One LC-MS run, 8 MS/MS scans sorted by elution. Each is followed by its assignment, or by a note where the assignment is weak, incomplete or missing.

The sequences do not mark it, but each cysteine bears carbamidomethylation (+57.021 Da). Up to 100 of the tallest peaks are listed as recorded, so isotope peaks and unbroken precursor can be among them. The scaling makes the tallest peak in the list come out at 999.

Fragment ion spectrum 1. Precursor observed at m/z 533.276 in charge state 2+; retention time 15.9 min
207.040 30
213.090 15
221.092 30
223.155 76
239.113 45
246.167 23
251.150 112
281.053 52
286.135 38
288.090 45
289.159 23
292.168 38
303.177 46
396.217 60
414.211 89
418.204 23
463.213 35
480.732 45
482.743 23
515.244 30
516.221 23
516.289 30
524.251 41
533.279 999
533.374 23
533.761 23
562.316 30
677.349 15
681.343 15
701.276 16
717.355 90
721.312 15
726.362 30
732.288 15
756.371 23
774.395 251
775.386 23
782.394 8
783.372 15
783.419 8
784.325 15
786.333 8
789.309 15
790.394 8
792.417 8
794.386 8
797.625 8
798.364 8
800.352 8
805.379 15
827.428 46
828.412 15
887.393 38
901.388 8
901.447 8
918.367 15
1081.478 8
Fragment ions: -
Candidate: no peptide assigned

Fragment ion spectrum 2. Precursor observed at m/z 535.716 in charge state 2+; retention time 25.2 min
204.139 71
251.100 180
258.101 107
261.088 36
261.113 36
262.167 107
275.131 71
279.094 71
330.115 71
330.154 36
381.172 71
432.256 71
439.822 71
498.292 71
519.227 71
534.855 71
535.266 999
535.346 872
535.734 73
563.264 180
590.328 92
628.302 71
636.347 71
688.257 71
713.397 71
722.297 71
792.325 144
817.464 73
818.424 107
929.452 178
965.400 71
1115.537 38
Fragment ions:
* 251.100 = a2
* 261.088 = b2-18
* 279.094 = b2
* 563.264 = y5
* 792.325 = y7
Candidate: DYNDADMAR - very weak, 25%

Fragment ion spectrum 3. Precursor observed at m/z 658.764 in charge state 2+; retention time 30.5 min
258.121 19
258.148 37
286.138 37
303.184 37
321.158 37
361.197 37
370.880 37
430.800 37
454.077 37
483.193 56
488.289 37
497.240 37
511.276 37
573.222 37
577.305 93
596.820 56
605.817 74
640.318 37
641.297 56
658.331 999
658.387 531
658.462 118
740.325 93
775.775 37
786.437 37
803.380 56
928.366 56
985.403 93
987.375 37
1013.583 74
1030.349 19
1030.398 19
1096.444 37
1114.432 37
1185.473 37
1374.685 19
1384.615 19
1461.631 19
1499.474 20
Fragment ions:
* 321.158 = y2-17
* 740.325 = y6
* 928.366 = y8
* 985.403 = y9
* 1096.444 = y10-18
* 1114.432 = y10
* 1185.473 = y11
Candidate: MAEGGMGSEEYR - strong, 90%
Stretches of unproven order: G5-M6, G7-R12

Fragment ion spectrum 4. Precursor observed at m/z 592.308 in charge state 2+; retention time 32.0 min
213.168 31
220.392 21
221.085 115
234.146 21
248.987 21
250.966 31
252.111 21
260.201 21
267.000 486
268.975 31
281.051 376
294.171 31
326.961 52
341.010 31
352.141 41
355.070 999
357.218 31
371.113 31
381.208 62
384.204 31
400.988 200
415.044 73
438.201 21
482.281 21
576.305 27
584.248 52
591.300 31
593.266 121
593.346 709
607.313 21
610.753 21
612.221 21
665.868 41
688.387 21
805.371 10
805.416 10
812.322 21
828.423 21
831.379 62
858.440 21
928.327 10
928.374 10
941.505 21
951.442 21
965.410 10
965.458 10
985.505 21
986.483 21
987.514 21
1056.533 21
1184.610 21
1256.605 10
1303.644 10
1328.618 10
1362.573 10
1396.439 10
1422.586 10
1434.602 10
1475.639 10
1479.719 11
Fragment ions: -
Candidate: none found

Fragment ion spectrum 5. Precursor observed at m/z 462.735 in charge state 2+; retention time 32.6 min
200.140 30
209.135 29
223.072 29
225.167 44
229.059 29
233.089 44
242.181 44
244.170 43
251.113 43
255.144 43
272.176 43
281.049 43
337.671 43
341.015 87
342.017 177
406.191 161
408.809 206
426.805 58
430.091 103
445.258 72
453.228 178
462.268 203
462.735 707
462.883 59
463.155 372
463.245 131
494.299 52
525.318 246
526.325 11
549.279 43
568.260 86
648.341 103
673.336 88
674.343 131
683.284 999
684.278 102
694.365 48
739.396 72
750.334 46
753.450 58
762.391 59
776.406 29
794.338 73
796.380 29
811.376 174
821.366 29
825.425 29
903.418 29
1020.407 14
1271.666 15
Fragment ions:
* 406.191 = y6^2
* 453.228 = y3
* 462.735 = parent^2
* 568.260 = y4
* 683.284 = y5
* 750.334 = b6
* 794.338 = y6-17
* 811.376 = y6
Candidate: LKDDMFR - strong, 95%
Stretches of unproven order: M5-F6

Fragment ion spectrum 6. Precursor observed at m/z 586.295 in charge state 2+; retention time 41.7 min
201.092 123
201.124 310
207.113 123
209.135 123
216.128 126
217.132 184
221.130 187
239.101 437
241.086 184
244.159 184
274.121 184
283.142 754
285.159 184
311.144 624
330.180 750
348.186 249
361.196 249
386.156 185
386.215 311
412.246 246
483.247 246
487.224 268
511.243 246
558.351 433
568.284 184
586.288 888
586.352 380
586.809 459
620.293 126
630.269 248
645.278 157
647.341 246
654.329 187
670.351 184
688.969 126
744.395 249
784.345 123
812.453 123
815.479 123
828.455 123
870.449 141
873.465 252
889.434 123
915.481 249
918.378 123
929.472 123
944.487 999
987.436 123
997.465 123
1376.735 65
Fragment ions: -
Candidate: no confident match

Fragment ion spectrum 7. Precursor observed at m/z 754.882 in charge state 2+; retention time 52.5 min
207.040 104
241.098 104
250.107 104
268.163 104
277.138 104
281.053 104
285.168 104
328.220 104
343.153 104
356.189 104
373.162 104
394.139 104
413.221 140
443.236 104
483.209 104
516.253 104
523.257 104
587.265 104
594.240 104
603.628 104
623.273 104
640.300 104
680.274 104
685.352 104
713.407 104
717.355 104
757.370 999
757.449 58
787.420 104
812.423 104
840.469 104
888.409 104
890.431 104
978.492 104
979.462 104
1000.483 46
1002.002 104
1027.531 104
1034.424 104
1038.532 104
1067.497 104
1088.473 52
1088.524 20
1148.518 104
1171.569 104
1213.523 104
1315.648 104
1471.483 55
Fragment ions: -
Candidate: no confident match

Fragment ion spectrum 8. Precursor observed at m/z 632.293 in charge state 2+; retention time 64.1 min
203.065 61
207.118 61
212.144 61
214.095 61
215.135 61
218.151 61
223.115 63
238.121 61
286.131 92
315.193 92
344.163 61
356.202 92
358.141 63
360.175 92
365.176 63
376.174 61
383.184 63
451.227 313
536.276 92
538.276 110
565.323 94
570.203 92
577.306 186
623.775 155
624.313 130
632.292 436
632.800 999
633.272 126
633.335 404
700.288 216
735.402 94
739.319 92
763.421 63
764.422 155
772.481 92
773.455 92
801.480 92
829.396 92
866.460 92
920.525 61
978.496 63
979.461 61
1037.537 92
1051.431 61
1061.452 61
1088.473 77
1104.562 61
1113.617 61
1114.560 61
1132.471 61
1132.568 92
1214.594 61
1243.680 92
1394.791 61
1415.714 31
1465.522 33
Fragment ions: -
Candidate: no peptide assigned

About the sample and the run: The sample was sourced from Oncorhynchus mykiss. Sample conditions: material: posterior intestinal mucosa; treatment: Yersinia ruckeri biotype 2 (A7959-11) bath exposure; time: 3 days post exposure; extract: FASP tryptic digest. The proteins had been digested by trypsin. The instrument in this experiment was TripleTOF 5600.